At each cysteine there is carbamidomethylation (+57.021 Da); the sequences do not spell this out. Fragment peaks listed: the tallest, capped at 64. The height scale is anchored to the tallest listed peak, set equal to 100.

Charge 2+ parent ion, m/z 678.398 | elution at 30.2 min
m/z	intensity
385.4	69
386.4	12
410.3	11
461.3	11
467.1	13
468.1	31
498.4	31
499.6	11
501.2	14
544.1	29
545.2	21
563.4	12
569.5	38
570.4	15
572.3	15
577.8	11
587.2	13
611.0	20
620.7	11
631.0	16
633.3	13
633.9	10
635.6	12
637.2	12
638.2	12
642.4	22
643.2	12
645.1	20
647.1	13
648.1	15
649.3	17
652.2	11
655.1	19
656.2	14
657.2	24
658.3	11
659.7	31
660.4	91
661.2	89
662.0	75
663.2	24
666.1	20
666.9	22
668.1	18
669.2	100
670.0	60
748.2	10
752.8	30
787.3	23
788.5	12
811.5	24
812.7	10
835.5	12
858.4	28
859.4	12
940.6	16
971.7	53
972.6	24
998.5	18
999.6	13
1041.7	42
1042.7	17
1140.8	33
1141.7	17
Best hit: SKVTEEIAIPLR, almost certain
Theoretical neutral mass: 1354.7820 Da
Backbone bonds with an ion: 7 of 11
Taxon: Homo sapiens
Measured neutral mass: 1354.781 Da
Stretches of unproven order: S1-K2, E6-I7, P10-R12
Peaks accounted for: 385.4 y3, 386.4 y3 13C, 498.4 y4, 499.6 y4 13C, 569.5 y5, 570.4 y5 13C, 669.2 p-H2O^2+, 787.3 b7, 788.5 b7 13C, 811.5 y7, 812.7 y7 13C, 858.4 b8, 859.4 b8 13C, 940.6 y8, 971.7 b9, 972.6 b9 13C, 1041.7 y9, 1042.7 y9 13C, 1140.8 y10, 1141.7 y10 13C

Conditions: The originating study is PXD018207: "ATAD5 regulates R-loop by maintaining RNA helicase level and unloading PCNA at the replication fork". The sample is from Homo sapiens. The sample: strain: HEK293T; material: nuclear extract; treatment: bait Strep-tagII-ATAD5; extract: Strep-Tactin pull-down. Cleaved with trypsin. The instrument in this experiment was Orbitrap Fusion Lumos; ions were fragmented by CID. Fragment m/z values are accurate only to about 0.5.